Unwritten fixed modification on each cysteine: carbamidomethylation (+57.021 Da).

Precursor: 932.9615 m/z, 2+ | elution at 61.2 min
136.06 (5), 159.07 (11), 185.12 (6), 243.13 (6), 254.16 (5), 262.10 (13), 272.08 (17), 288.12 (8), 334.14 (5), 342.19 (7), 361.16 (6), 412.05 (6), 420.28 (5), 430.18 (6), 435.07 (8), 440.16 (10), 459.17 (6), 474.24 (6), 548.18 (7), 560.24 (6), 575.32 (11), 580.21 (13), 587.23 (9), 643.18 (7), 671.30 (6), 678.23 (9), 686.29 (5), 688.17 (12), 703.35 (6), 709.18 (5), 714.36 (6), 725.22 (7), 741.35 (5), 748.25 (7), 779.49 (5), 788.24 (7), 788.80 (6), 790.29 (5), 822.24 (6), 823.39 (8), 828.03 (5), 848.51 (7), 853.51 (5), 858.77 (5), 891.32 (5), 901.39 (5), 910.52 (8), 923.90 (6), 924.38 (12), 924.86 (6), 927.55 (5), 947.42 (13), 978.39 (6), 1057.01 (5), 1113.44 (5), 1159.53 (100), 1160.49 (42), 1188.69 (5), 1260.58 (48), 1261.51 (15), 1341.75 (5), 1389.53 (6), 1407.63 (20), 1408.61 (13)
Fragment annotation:
y2: 262.10
y3: 361.16
y4: 474.24
y5: 575.32
y6: 703.35
y8: 947.42
y10: 1159.53
y10++: 580.21
y11: 1260.58
y12: 1407.63
b3: 272.08
y6-NH3: 686.29
y12-H2O: 1389.53
b3-H2O: 254.16
b4-H2O: 440.16
b5-H2O: 587.23
b6-H2O: 688.17
b8-NH3: 901.39
a4: 430.18
a6: 678.23
precursor-H2O++: 923.90
imm. W: 159.07
y10 13C: 1160.49
y11 13C: 1261.51
y12 13C: 1408.61
Best match: GLTWFTPDDEQTLVSR
Estimated confidence: 0.99
Next best: none
PTMs: none; Theoretical neutral mass: 1863.9003 Da; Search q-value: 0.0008; Observed mass: 1863.908 Da

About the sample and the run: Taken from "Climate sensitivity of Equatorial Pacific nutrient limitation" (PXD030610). Conditions of this sample: organism: marine plankton community; material: filtered near-surface seawater particles. The protease used was trypsin. Mass spectrometer: Orbitrap Fusion. The fragment scans are low resolution (about ±0.5 m/z).